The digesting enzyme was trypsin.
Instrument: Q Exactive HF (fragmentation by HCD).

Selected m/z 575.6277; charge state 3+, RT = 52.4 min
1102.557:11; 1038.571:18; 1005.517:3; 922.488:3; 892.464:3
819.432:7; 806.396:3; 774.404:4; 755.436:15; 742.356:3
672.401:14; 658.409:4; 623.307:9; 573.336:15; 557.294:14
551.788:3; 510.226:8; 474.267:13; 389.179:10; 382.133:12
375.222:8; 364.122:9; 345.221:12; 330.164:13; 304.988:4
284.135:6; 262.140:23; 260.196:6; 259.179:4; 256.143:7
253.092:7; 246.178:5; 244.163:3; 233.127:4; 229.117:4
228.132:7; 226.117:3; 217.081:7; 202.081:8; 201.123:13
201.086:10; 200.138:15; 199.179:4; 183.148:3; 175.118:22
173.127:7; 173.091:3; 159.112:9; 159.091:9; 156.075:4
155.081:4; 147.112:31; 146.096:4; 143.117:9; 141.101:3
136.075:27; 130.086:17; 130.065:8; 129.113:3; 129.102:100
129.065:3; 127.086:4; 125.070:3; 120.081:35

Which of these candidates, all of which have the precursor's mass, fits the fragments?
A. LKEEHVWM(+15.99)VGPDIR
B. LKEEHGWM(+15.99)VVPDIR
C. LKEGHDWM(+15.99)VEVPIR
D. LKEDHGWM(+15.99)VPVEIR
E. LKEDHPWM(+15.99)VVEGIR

E

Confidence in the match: secure
What each peak is: 129.113 -> R immonium | 159.091 -> W immonium | 175.118 -> y1+ | 345.221 -> y3+ | 474.267 -> y4+ | 551.788 -> y9++ | 573.336 -> y5+ | 623.307 -> b5+ | 672.401 -> y6+ | 742.356 -> y12++ | 755.436 -> y7-CH4SO+ | 774.404 -> y13-CH4SO++ | 806.396 -> y13++ | 819.432 -> y7+ | 1005.517 -> y8+ | 1038.571 -> y9-CH4SO+ | 1102.557 -> y9+